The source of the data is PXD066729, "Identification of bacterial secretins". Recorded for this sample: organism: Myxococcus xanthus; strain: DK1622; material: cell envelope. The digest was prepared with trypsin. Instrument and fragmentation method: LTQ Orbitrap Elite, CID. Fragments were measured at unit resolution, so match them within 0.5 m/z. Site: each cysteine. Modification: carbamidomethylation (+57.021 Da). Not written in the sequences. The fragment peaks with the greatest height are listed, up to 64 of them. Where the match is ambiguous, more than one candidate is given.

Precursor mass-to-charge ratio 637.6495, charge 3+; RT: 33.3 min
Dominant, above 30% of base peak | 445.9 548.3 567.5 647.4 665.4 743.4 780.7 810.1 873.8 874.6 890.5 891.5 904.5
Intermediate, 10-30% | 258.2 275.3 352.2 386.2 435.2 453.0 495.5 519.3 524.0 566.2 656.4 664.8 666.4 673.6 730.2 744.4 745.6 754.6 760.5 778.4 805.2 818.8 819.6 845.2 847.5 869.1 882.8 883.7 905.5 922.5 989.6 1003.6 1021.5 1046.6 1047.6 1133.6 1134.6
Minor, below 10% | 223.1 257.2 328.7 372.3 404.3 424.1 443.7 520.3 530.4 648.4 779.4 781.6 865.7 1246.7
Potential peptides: {"[Formyl]-HGETIVLSGVFSHDEQK": "probable, 90%"}
Formula: C83H127N23O29 | Mass error: +5.1 ppm | Explained intensity: 88% | Backbone bonds with an ion: 16 of 16 | Precursor neutral mass: 1909.927 Da
Interpreted peaks: 890.5 [y7]; 873.8 [y16++]; 743.4 [y6]; 665.4 [b6]; 810.1 [b15-H2O++]; 567.5 [y10++]; 780.7 [y14++]; 891.5 [y7 13C]; 904.5 [b9-H2O]; 548.3 [b5-H2O]; 445.9 [y7++]; 647.4 [b6-H2O]; 818.8 [b15++]; 730.2 [y13++]; 745.6 [b14-H2O++]; 673.6 [y12++]; 1133.6 [y10]; 656.4 [y5]; 566.2 [b5]; 744.4 [y6 13C]; 524.0 [y9++]; 778.4 [b7]; 845.2 [y15++]; 754.6 [b14++]; 519.3 [y4]; 258.2 [y2-NH3]; 435.2 [b4-H2O]; 1046.6 [y9]; 905.5 [b9-H2O 13C]; 386.2 [y3-H2O]; 1134.6 [y10 13C]; 1047.6 [y9 13C]; 922.5 [b9]; 352.2 [b3]; 495.5 [y8++]; 760.5 [b7-H2O]; 666.4 [b6 13C]; 989.6 [y8]; 847.5 [b8-H2O]; 1021.5 [b10]; 275.3 [y2]; 882.8 [b16++]; 1003.6 [b10-H2O]; 779.4 [b7 13C]; 372.3 [y6++]; 404.3 [y3]; 648.4 [b6-H2O 13C]; 1246.7 [y11]; 520.3 [y4 13C]; 223.1 [b2]; 328.7 [y5++]; 257.2 [y2-H2O]; 424.1 [b8-H2O++]